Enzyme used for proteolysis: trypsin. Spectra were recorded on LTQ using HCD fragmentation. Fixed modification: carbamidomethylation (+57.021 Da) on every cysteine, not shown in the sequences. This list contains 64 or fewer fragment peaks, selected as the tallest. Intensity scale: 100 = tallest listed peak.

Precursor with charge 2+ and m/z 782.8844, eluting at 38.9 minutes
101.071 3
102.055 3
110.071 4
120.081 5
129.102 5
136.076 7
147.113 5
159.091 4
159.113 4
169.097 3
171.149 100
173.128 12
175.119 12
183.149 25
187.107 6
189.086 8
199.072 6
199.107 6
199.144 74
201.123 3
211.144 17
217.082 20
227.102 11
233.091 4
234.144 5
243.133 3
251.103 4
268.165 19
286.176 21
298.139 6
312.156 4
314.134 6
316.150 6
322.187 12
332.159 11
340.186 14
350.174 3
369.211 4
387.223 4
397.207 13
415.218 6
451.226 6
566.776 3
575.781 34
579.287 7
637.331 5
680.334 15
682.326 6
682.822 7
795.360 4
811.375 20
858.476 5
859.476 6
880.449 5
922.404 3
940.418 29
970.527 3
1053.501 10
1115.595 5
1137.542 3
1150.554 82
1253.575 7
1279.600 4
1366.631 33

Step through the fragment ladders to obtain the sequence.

Precursor neutral mass is 1563.754 Da (m/z 782.8844, charge state 2+).

y series, reading in from the C-terminus, initial value water plus a proton (19.018):
y1 175.119: +156.101 = R
y2 322.187: +147.068 = F
y3 451.226: +129.039 = E
y4 579.287: +128.061 = Q
y5 680.334: +101.047 = T
y6 811.375: +131.041 = M
y7 940.418: +129.043 = E
y8 1053.501: +113.083 = L/I
y9 1150.554: +97.053 = P
y10 1279.600: +129.046 = E
y11 1366.631: +87.031 = S
Going from the last y ion to the whole peptide (MH+): 198.13 = a mass that would fit V + V

Beginning at a proton (1.007), read the b ions from the N-terminus:
b2 199.144: +198.137 = a mass that would fit V + V
b3 286.176: +87.032 = S
b4 415.218: +129.042 = E

The steps fix <198.137>SEPLEMTQEFR, where a mass stands for residues that they leave open. Read L as L or I.

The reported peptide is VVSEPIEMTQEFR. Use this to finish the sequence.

Gap 198.137 -> VV (198.137)
The whole peptide comes to 1563.760 Da, against 1563.754 measured.

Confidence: 99%
Fragment annotation:
immonium Q	101.071
immonium E	102.055
immonium F	120.081
internal VS-CO	159.113
internal VS-H2O	169.097
a2+	171.149
y1+	175.119
internal PI-CO	183.149
internal VS	187.107
internal SE-CO	189.086
internal SE-H2O	199.072
internal EP-CO	199.107
b2+	199.144
internal PI	211.144
internal SE	217.082
internal EP	227.102
internal IE	243.133
b3-H2O+	268.165
b3+	286.176
internal VSE-H2O	298.139
internal SEP	314.134
internal VSE	316.150
y2+	322.187
internal EPI	340.186
a4+	387.223
b4-H2O+	397.207
b4+	415.218
y3+	451.226
y9-H2O++	566.776
y9++	575.781
y4+	579.287
y5+	680.334
y6+	811.375
y7-H2O+	922.404
y7+	940.418
y8+	1053.501
y9+	1150.554
y10+	1279.600
y11+	1366.631